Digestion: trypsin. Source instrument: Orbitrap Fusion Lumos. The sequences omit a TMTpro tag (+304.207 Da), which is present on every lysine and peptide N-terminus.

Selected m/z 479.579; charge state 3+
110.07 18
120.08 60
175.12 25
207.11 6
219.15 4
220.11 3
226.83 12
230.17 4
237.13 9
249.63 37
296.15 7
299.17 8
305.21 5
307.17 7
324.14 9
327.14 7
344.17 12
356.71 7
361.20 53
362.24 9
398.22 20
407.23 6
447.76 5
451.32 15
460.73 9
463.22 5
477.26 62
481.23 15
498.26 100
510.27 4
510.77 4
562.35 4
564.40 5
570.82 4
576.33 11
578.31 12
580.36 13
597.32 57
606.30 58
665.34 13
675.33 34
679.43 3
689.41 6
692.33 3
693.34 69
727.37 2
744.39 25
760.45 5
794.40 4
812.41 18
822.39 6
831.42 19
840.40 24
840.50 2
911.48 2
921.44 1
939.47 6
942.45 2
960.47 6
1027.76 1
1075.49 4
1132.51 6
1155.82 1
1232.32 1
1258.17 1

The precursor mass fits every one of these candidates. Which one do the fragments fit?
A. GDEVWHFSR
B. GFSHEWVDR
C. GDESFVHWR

Answer: C (GDESFVHWR).

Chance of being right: 0.99
Matched peaks:
- 110.07: H immonium
- 120.08: F immonium
- 175.12: y1+
- 237.13: int VH
- 249.63: y3++
- 296.15: int HW-CO
- 299.17: y4++
- 305.21: tag ion
- 324.14: int HW
- 344.17: y2-NH3+
- 361.20: y2+
- 362.24: b1+
- 463.22: int ESFV
- 477.26: b2+
- 481.23: y3-NH3+
- 498.26: y3+
- 578.31: a3+
- 597.32: y4+
- 606.30: b3+
- 665.34: a4+
- 675.33: b4-H2O+
- 693.34: b4+
- 727.37: y5-NH3+
- 744.39: y5+
- 812.41: a5+
- 822.39: b5-H2O+
- 831.42: y6+
- 840.40: b5+
- 911.48: a6+
- 939.47: b6+
- 942.45: y7-H2O+
- 960.47: y7+
- 1075.49: y8+